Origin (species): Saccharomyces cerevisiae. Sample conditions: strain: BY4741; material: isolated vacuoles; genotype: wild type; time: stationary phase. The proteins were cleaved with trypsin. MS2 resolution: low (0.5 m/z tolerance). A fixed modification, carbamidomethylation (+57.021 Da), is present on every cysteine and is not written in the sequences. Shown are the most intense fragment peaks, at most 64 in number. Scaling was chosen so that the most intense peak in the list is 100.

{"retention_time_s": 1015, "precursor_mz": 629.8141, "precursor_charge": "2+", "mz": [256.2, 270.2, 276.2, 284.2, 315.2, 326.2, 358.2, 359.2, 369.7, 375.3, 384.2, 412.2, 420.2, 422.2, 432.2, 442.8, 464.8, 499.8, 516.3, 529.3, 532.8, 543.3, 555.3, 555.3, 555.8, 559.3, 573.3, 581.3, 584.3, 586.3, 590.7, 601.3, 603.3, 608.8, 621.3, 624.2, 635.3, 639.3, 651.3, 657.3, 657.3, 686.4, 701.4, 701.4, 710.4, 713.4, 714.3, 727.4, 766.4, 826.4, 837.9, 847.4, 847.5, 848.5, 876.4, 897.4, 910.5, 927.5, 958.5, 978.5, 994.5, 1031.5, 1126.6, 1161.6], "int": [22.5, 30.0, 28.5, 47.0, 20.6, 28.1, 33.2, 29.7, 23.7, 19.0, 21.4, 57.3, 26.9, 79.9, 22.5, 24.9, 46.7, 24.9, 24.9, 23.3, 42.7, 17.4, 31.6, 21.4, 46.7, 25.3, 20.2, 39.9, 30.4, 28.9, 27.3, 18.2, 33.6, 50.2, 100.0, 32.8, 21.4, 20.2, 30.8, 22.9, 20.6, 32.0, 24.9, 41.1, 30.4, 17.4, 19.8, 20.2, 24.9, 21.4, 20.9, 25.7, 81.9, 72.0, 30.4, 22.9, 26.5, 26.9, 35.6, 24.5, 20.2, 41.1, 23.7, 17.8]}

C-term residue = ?
Lysine [K].

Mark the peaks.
{"375.3": "y3", "603.3": "y5", "847.5": "y7", "1161.6": "y9", "581.3": "y9(2+)", "284.2": "b2", "412.2": "b3", "559.3": "b4", "586.3": "y5-NH3", "639.3": "b5-NH3", "256.2": "a2", "384.2": "a3"}

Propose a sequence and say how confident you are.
{"PWQFPNNIDK": 0.99}

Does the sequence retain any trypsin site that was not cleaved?
No missed sites.

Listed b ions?
b2, b3 and b4.